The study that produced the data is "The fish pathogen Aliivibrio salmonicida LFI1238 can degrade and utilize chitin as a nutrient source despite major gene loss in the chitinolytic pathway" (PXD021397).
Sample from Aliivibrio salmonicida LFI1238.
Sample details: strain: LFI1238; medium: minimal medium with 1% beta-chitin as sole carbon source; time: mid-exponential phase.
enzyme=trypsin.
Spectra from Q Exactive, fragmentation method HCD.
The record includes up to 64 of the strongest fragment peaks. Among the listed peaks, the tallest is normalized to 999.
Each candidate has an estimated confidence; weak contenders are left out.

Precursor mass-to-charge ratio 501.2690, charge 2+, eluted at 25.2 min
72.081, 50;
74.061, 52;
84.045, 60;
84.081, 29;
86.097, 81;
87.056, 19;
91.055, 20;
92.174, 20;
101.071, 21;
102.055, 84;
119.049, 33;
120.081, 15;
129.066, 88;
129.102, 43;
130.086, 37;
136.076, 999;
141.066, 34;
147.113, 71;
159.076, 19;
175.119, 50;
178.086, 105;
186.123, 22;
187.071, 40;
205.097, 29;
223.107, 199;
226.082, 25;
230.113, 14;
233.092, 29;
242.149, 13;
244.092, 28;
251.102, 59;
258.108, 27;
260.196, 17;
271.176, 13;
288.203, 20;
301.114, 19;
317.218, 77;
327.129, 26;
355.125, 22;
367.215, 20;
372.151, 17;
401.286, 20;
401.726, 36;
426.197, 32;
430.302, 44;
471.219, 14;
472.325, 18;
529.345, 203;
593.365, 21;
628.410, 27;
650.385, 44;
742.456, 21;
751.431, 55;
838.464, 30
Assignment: YSTGYLGLK (0.99)
Modifications: none; Formula: C47H72N10O14; Precursor mass error: +0.5 ppm; Matched intensity: 61%; Source protein: Outer membrane protein (VSAL_I3038, B6EHE3); Protein's organism: Aliivibrio salmonicida; Stretches of unproven order: none
Peak labels:
Imm-T 74.061
Imm-K-NH3 84.081
Imm-L/I 86.097
y1-H2O 129.102
y1-NH3 130.086
Imm-Y 136.076
TG-H2O internal 141.066
y1 147.113
TG internal 159.076
a2 223.107
b2-H2O 233.092
b2 251.102
y2 260.196
y3 317.218
y7-H2O++ 367.215
y4 430.302
y5 593.365
y6 650.385
y7 751.431
y8 838.464
Probably co-isolated: AGENVGALLR/2 at m/z 500.28, with b2 129.066, y1 175.119, b3 258.108, y2 288.203, b4 372.151, y3 401.286, b5 471.219, y4 472.325, y5 529.345, y6 628.410, y7 742.456